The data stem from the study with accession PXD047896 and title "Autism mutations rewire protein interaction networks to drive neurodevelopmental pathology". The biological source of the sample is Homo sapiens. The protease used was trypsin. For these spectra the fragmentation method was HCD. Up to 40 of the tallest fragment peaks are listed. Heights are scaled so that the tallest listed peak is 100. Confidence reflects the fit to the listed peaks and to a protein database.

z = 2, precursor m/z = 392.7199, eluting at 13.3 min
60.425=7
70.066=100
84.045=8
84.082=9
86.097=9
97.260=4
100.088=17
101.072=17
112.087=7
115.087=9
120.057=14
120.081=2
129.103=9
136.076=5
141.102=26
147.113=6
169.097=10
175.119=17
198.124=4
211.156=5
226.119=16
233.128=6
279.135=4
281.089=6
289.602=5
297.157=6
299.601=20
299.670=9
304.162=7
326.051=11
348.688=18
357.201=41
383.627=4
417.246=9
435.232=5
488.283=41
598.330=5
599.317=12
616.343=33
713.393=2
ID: APQALER (very strong)
Mods: none; Chemical formula: C33H57N11O11; Intensity explained: 73%; Bond coverage: 6 of 6; From protein: Interferon regulatory factor 2-binding protein 2 (IRF2BP2, Q7Z5L9); Residues: 110-116; Observed mass: 783.425 Da
Explained peaks:
m/z 175.119: y1
m/z 304.162: y2
m/z 417.246: y3
m/z 488.283: y4
m/z 616.343: y5
m/z 713.393: y6
m/z 357.201: y6^2
m/z 169.097: b2
m/z 297.157: b3
m/z 598.330: y5-H2O
m/z 599.317: y5-NH3
m/z 299.670: y5-H2O^2
m/z 348.688: y6-NH3^2
m/z 141.102: a2
m/z 198.124: int(PQ-CO)
m/z 226.119: int(PQ)
m/z 70.066: imm P
m/z 84.045: imm E-H2O
m/z 86.097: imm L/I
m/z 101.072: imm Q
m/z 112.087: imm R-NH3